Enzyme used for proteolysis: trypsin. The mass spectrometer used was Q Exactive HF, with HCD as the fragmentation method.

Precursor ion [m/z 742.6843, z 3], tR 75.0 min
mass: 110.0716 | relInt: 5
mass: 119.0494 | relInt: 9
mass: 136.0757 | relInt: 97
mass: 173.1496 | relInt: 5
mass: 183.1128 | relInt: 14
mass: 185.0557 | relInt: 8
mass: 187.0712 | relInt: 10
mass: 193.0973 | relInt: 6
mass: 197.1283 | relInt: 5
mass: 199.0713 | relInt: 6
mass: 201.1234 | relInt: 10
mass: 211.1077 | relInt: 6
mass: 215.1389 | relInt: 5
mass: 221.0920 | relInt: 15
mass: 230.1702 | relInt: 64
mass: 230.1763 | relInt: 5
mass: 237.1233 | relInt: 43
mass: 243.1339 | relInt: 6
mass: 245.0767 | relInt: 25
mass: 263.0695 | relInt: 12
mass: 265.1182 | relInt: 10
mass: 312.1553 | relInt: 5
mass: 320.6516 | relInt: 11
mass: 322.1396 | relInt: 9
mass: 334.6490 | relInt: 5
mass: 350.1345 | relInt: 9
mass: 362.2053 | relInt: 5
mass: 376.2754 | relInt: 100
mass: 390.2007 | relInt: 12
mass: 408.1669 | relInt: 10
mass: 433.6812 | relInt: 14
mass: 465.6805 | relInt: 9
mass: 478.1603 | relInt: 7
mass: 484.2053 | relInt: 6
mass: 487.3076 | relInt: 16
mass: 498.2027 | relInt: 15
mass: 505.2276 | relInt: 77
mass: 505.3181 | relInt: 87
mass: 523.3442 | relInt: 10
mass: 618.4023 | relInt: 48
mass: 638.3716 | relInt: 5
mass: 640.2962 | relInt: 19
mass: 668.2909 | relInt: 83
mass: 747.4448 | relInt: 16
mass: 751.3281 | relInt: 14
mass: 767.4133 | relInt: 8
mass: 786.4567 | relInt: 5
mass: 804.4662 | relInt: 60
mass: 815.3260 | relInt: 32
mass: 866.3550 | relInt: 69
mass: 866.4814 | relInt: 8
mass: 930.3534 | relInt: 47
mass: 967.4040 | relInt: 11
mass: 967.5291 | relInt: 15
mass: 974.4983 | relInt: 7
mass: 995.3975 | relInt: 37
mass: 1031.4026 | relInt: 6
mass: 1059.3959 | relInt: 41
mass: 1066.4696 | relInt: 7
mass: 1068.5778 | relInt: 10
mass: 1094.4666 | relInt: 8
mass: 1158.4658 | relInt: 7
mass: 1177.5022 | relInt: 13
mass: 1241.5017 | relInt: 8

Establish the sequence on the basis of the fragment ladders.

The precursor, m/z 742.6843 with charge state 3+, has neutral mass 2225.031 Da.

The y ladder begins at 19.018 (water plus a proton) and is read from the C-terminus:
y1 376.2754: +357.2576 = K(+229.16)
y2 505.3181: +129.0427 = E
y3 618.4023: +113.0842 = L/I
y4 747.4448: +129.0425 = E
y5 804.4662: +57.0214 = G
y6 967.5291: +163.0629 = Y
y7 1068.5778: +101.0487 = T
Between the last y ion and the whole peptide (MH+): 1157.46 = residues left unassigned

In the b series, reading runs from the N-terminus and begins at a proton (1.007):
b1 390.2007: +389.1934 = C(+57.02) with the terminal +229.16
b2 505.2276: +115.0269 = D
b3 668.2909: +163.0633 = Y
b4 815.3260: +147.0351 = M(+15.99)
b5 930.3534: +115.0274 = D
b6 1059.3959: +129.0425 = E
b7 1158.4658: +99.0699 = V

Peptide matched to the spectrum: (tmt)-C(cam)DYM(ox)DEVTYGELEK(tmt), computed mass 2225.027 Da. The steps do not tell L from I, so the letters chosen there are not shown by the ladders.

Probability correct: 0.99
Peaks accounted for: y1 = 376.2754; imm. Y = 136.0757; y2 = 505.3181; b3 = 668.2909; b2 = 505.2276; b5-CH4SO = 866.3550; tag ion = 230.1702; y5 = 804.4662; y3 = 618.4023; b5 = 930.3534; TY-CO internal = 237.1233; b6 = 1059.3959; b6-CH4SO = 995.3975; b4 = 815.3260; DE internal = 245.0767; a3 = 640.2962; y4 = 747.4448; y2-H2O = 487.3076; y6 = 967.5291; YG internal = 221.0920; b4-CH4SO = 751.3281; VT-H2O internal = 183.1128; b1 = 390.2007; M(ox)D internal = 263.0695; GE internal = 187.0712; y7 = 1068.5778; VT internal = 201.1234; TY internal = 265.1182; YGE internal = 350.1345; TYG internal = 322.1396; b8-H2O = 1241.5017; b7-CH4SO = 1094.4666; b7 = 1158.4658; a6 = 1031.4026; EL internal = 243.1339; YG-CO internal = 193.0973; y5-H2O = 786.4567; EL-CO internal = 215.1389; a1 = 362.2053